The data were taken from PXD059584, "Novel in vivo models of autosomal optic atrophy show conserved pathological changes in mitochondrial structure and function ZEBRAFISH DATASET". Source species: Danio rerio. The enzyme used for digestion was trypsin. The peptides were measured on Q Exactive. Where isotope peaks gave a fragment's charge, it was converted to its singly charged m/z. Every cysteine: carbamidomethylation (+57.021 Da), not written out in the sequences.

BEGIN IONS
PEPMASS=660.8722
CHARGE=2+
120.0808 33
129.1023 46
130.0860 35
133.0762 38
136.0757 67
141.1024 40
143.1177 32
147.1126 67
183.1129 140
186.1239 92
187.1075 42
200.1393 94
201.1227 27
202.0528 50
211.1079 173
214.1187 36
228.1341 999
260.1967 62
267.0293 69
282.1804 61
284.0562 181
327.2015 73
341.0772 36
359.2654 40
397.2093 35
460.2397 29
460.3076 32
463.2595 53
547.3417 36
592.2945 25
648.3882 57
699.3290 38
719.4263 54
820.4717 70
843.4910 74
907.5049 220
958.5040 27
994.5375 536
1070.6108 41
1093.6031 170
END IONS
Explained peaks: 228.1341 -> b2, 994.5375 -> y10, 907.5049 -> y9, 211.1079 -> b2-NH3, 1093.6031 -> y11, 183.1129 -> int TV-H2O, 200.1393 -> a2, 186.1239 -> int NV-CO, 327.2015 -> b3, 820.4717 -> y8, 147.1126 -> y1, 260.1967 -> y2, 648.3882 -> y6, 719.4263 -> y7, 129.1023 -> y1-H2O, 187.1075 -> int VS, 359.2654 -> y3, 547.3417 -> y5, 214.1187 -> int NV, 397.2093 -> b4-NH3, 130.0860 -> y1-NH3, 460.3076 -> y4, 201.1227 -> int TV
Proposed peptides:
1. LNVSSTATSTVLK	0.99
Mods: none; Chemical formula: C56H101N15O21; Calculated monoisotopic mass: 1319.7296 Da; Precursor mass error: +0.2 ppm; Cleavages seen: 11 of 12; Protein's organism: Danio rerio